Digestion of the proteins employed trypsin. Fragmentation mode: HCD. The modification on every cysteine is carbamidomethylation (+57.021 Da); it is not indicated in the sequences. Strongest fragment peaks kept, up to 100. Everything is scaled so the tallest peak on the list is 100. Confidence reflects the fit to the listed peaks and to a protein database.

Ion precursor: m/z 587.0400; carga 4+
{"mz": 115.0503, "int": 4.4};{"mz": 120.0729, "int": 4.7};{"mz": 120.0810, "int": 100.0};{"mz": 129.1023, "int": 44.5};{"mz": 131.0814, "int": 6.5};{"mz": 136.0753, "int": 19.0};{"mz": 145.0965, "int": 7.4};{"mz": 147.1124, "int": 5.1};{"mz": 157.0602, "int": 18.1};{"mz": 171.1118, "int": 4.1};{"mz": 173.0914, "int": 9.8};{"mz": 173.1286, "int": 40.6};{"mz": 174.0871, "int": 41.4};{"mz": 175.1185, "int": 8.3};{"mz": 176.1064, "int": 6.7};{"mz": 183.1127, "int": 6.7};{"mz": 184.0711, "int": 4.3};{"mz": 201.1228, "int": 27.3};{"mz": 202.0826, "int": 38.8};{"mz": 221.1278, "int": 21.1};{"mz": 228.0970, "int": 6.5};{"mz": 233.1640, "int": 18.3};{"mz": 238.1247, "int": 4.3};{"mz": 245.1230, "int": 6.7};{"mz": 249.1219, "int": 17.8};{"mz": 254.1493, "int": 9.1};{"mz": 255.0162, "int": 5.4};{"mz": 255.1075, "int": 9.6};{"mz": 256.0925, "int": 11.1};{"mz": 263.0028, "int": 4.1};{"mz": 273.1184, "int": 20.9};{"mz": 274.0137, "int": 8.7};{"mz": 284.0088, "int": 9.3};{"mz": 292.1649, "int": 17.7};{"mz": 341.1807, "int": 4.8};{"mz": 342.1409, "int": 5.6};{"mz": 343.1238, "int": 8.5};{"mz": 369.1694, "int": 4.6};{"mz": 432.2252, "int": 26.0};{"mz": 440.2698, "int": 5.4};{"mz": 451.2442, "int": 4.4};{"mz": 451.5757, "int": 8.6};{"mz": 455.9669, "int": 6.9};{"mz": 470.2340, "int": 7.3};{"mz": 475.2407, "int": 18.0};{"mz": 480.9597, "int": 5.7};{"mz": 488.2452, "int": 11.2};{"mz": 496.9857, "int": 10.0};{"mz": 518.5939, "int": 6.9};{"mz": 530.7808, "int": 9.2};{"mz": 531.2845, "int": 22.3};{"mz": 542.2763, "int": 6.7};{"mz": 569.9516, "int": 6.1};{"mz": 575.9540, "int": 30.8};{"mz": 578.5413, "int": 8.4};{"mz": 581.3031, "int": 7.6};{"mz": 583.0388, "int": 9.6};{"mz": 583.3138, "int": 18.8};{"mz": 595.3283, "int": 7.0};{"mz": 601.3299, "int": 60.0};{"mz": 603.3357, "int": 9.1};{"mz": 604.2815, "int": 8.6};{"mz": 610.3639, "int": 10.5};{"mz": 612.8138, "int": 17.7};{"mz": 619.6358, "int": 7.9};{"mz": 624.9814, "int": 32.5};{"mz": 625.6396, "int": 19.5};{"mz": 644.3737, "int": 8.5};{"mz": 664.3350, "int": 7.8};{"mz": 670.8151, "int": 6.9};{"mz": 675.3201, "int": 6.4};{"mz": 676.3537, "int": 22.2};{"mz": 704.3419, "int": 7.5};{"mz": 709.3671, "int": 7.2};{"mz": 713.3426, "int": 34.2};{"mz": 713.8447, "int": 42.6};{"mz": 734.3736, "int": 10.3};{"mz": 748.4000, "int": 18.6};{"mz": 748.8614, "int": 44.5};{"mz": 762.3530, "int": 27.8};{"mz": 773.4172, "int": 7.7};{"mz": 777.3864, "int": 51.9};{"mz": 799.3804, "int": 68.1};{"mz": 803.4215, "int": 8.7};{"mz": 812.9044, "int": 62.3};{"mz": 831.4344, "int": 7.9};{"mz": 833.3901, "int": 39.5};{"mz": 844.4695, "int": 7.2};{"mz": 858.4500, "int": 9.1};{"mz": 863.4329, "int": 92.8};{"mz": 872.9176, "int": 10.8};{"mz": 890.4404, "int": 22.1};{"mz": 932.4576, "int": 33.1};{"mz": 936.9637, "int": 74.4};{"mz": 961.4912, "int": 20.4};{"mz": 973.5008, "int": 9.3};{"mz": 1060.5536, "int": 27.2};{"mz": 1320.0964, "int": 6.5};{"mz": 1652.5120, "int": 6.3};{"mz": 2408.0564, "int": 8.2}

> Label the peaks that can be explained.
147.11 y1 +K, 440.27 y3 +HR, 603.34 y4 +Y, 803.42 y6 +AE, 890.44 y7 +S, 961.49 y8 +A, 1060.55 y9 +V, 530.78 y9^2+, 676.35 y11^2+ +YK, 451.24 y11^3+, 777.39 y13^2+ +SD, 518.59 y13^3+, 812.90 y14^2+ +A, 542.28 y14^3+, 863.43 y15^2+ +T, 575.95 y15^3+, 936.96 y16^2+ +F, 624.98 y16^3+, 202.08 b2 +NS, 273.12 b3 +A, 129.10 y1-H2O, 184.07 b2-H2O, 255.11 b3-H2O, 256.09 b3-NH3, 342.14 b4-H2O, 343.12 b4-NH3, 174.09 a2, 245.12 a3, 145.10 TA-CO internal, 171.11 VA internal, 173.09 TA internal, 173.13 SL-CO internal, 183.11 SL-H2O internal, 201.12 SL internal, 221.13 FT-CO internal, 249.12 FT internal, 292.16 YK internal, 120.08 imm(F), 136.08 imm(Y)

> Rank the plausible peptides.
NSASLFTASDYKVASAEYHRK
Assignment confidence: very likely, 90%
Other contenders: nothing close